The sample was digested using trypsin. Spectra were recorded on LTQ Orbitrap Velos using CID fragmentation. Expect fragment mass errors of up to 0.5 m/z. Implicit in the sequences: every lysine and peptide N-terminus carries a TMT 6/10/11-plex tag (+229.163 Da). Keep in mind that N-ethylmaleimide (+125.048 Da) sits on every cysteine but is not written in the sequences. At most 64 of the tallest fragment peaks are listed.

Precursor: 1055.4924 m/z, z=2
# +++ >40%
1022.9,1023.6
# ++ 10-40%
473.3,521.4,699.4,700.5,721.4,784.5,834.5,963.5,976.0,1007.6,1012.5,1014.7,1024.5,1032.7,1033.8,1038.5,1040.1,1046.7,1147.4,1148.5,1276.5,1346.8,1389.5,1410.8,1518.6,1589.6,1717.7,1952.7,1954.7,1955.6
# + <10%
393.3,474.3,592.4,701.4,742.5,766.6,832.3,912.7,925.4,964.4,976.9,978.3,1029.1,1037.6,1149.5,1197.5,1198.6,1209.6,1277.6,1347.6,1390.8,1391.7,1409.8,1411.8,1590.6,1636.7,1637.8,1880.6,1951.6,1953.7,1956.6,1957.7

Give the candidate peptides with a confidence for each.
YQAELESCCCK - 99%

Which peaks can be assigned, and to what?
- 832.3: y3
- 1147.4: y5
- 1276.5: y6
- 1389.5: y7
- 1518.6: y8
- 1589.6: y9
- 1717.7: y10
- 393.3: b1
- 521.4: b2
- 592.4: b3
- 721.4: b4
- 834.5: b5
- 963.5: b6
- 1046.7: parent-H2O++
- 964.4: b6 M+1
- 1148.5: y5 M+1
- 1277.6: y6 M+1
- 1590.6: y9 M+1